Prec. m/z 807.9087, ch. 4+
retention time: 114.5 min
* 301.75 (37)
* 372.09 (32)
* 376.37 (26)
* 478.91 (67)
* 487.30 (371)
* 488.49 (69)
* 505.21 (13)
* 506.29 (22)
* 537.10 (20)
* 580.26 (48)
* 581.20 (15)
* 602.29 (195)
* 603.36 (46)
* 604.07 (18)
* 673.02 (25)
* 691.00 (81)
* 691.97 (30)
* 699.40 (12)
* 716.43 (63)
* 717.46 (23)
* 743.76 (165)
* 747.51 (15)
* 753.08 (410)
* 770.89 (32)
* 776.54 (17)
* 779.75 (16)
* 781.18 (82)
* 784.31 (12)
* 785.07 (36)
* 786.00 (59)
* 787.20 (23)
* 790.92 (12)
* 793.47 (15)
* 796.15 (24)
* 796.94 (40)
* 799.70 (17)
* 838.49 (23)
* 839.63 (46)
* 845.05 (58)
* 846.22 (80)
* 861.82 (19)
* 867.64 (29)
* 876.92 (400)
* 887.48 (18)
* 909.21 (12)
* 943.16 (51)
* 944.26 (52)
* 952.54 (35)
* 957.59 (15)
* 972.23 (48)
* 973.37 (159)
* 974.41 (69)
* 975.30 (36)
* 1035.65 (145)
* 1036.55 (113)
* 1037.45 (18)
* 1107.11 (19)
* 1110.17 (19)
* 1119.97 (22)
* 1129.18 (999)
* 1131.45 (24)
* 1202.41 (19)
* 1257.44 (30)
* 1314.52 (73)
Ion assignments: 753.08 b19^3+, 876.92 b22^3+, 487.30 y6^2+ or y2-H2O, 602.29 y3, 973.37 y6, 1035.65 b18^2+, 974.41 y6 13C, 716.43 y4, 845.05 b14^2+, 943.16 b16^2+, 580.26 y7^2+, 603.36 y3 13C, 301.75 y3^2+, 770.89 y11^2+, 376.37 y1, 673.02 y9^2+, 717.46 y4 13C
Leading candidate: (+229.16)-C(+57.02)LHSVGQPLTGHGDPVGQWPC(+57.02)NPEK(+229.16) (99%)
PTMs: a TMT 6/10/11-plex tag on the N-terminus, carbamidomethylation on C1, carbamidomethylation on C21 and a TMT 6/10/11-plex tag on K25
Precursor error: +1.4 ppm
Matched intensity: 45%
Bond coverage: 7 of 24
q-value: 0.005
Precursor neutral mass: 3227.606 Da
Order not shown by the fragments: C1-D14, P15-V16, G17-Q18, P20-C21, P23-E24

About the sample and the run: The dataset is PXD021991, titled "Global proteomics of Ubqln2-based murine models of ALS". Species in the dataset: Homo sapiens and Mus musculus. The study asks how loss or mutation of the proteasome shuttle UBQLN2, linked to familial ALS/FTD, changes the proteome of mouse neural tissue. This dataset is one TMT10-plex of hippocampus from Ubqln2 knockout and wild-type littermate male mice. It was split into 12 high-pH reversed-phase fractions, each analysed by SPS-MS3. The sample: material: hippocampus; tmt channels: Ubqln2 knockout and wild type littermates mixed; method: TMT10-plex SPS-MS3, Orbitrap Fusion; fraction: 8. Proteolysis: trypsin. Fragmentation by CID. Expect fragment mass errors of up to 0.5 m/z.